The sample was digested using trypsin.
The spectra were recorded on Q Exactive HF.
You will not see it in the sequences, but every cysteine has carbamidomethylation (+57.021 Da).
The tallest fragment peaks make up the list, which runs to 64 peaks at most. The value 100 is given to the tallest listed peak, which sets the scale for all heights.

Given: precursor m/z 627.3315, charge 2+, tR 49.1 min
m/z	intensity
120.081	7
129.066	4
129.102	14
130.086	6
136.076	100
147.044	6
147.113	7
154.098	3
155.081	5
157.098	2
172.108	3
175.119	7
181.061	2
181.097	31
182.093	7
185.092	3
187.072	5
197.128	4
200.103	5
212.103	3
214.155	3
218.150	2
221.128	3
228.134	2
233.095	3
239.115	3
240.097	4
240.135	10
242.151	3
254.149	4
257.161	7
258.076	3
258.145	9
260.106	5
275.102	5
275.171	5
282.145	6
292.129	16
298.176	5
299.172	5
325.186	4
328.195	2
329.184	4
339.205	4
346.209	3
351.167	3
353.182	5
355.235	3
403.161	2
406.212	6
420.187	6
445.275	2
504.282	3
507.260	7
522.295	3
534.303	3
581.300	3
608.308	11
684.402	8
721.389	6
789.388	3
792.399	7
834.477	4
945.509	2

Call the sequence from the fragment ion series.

With a charge of 2+, the precursor at m/z 627.3315 amounts to 1252.648 Da as a neutral molecule.

Stepping through the y ions from the C-terminus, beginning from water plus a proton (19.018):
y1 147.113: +128.095 = K
y2 275.171: +128.058 = Q
y3 406.212: +131.041 = M
y4 507.260: +101.048 = T
y5 608.308: +101.048 = T
y6 721.389: +113.081 = L/I
y7 834.477: +113.088 = L/I
Final y -> MH+: 419.18 = an unread stretch

b ladder from the N-terminus, baseline proton = 1.007:
b2 292.129: +291.122 = a gap, perhaps Q + Y
b3 420.187: +128.058 = Q

That gives [291.122]QLLTTMQK; these steps do not settle the rest. L = Leu or Ile.

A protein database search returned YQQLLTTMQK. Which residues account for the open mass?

The gap of 291.122 is YQ, calculated 291.122.
Whole peptide: calculated 1252.649 Da, measured 1252.648.

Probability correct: 99%
Labelled peaks:
129.10  y1-H2O
130.09  y1-NH3
136.08  Y immonium
147.11  y1
214.16  int. QL-CO
233.10  int. TM
242.15  int. QL
257.16  y2-H2O
258.15  y2-NH3
260.11  int. MQ
275.10  b2-NH3
275.17  y2
292.13  b2
355.24  int. QLL
403.16  b3-NH3
406.21  y3
420.19  b3
507.26  y4
608.31  y5
721.39  y6
834.48  y7
945.51  y8-NH3
Probable second peptide in the scan: QAVASLPAAVQAK (2+, m/z 627.36): b2 200.10, y2 218.15, b3 299.17, y3 346.21, y4 445.28, y7 684.40